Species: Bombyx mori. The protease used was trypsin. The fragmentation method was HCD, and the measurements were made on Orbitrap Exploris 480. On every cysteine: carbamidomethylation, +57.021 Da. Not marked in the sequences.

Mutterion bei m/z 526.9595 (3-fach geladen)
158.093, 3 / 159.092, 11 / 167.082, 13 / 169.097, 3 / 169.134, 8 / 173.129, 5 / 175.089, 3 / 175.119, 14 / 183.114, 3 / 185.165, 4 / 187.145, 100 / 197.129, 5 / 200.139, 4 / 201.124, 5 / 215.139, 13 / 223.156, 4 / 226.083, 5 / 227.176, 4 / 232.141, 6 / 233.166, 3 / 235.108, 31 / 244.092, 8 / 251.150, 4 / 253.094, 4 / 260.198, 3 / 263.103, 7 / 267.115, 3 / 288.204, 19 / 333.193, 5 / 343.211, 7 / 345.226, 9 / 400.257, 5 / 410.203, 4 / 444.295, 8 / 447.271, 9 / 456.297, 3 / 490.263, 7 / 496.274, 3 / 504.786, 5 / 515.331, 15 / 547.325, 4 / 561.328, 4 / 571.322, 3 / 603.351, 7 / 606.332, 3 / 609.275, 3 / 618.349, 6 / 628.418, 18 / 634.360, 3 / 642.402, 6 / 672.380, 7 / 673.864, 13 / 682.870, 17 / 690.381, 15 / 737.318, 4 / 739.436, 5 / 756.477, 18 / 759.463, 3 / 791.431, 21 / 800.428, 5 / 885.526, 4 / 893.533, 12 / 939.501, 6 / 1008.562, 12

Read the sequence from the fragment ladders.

The precursor ion at m/z 526.9595 carries charge 3+, so its neutral mass is 1577.857 Da.

y-ion series, C-terminus onward, starting at 19.018 (water plus a proton):
y1 175.119: +156.101 = R
y2 232.141: +57.022 = G
y3 345.226: +113.085 = L/I
y4 444.295: +99.069 = V
y5 515.331: +71.036 = A
y6 628.418: +113.087 = L/I
y7 756.477: +128.059 = Q
y8 893.533: +137.056 = H
y9 1008.562: +115.029 = D
Going from the last y ion to the whole peptide (MH+): 570.30 = unidentified residues

The steps fix [gap 570.30]DHQLAVLGR, where a mass stands for residues that they leave open. L is written for L/I.

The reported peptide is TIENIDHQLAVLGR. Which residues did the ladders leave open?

Gap 570.30 -> TIENI (570.301)
Peptide mass: 1577.853 Da (calculated).

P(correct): 99%
Annotated peaks: 175.119 y1, 232.141 y2, 345.226 y3, 444.295 y4, 515.331 y5, 628.418 y6, 756.477 y7, 893.533 y8, 447.271 y8(2+), 1008.562 y9, 504.786 y9(2+), 561.328 y10(2+), 618.349 y11(2+), 682.870 y12(2+), 215.139 b2, 158.093 y1-NH3, 496.274 y9-NH3(2+), 673.864 y12-H2O(2+), 197.129 b2-H2O, 187.145 a2, 226.083 internal EN-H2O, 244.092 internal EN, 253.094 internal DH